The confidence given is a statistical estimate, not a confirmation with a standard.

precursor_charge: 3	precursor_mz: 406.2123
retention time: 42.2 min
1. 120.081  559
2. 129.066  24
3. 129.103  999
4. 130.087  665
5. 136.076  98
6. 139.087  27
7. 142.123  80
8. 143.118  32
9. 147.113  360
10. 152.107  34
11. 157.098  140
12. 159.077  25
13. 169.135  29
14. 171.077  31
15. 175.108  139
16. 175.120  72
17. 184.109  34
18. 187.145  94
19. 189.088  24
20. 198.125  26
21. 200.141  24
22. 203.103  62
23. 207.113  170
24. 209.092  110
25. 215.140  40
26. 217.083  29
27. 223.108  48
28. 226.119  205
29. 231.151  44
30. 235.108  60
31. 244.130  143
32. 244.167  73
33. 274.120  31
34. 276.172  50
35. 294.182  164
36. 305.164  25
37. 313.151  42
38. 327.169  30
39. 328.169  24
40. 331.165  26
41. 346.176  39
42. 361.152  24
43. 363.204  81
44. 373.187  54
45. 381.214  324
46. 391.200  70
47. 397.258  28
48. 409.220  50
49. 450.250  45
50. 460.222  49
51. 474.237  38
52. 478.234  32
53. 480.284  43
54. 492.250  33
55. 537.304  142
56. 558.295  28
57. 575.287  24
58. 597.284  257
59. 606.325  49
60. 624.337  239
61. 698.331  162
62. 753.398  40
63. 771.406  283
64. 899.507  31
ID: TTDKFSGVSFK, near certain, 99%
Explained intensity: 72%; Backbone bonds with an ion: 10 of 10; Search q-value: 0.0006; Measured neutral mass: 1215.615 Da
Ion assignments:
120.081,imm(F)
129.103,y1-H2O
130.087,y1-NH3
147.113,y1
157.098,internal-GV
175.108,a2
189.088,internal-TD-CO
203.103,b2
207.113,internal-FS-CO
217.083,internal-TD
235.108,internal-FS
244.130,internal-DK
276.172,y2-H2O
294.182,y2
331.165,internal-SGVS
363.204,y3-H2O
381.214,y3
391.200,internal-DKF
450.250,y8(2+)
478.234,internal-DKFS
480.284,y4
492.250,internal-TDKF
537.304,y5
558.295,y10(2+)
575.287,b5-H2O
606.325,y6-H2O
624.337,y6
753.398,y7-H2O
771.406,y7
899.507,y8

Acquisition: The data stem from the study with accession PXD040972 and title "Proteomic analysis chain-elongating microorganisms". Sample details: organism: Clostridium kluyveri-dominated enrichment culture; material: cell pellet; medium: mineral medium. The digest was prepared with trypsin. The measurements used Q Exactive as the mass spectrometer and HCD for fragmentation.